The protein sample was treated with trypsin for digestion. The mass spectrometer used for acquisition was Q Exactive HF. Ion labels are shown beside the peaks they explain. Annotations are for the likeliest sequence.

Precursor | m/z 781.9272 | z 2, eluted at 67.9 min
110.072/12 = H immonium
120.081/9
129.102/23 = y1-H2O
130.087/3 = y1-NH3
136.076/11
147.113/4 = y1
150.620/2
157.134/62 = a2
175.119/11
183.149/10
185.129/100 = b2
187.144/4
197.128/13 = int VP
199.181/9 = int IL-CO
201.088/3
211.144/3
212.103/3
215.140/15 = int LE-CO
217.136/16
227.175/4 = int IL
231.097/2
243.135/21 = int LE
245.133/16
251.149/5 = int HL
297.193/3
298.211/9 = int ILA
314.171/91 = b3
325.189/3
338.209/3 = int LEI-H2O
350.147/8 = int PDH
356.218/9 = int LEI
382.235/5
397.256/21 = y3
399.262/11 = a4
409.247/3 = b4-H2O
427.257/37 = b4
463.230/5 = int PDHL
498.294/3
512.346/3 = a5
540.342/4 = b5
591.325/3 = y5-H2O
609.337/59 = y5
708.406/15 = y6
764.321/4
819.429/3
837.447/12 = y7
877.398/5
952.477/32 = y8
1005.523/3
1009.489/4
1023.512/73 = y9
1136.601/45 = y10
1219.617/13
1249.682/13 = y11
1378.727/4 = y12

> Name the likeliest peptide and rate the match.
ALEILADEVPDHLK, probability 99%

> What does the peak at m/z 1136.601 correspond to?
For m/z 1136.601, the assignment is y10: the last 10 residues (LADEVPDHLK), charge 1+.

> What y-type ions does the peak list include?
y1, y3, y5, y6, y7, y8, y9, y10, y11 and y12.

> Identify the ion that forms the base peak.
mz=185.129; ion=b2; description=the first 2 residues (AL), charge 1+

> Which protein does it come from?
Probable cell division protein WhiA (whiA, A0AAJ5VDP6, Microbacterium maritypicum), residues 249 to 262.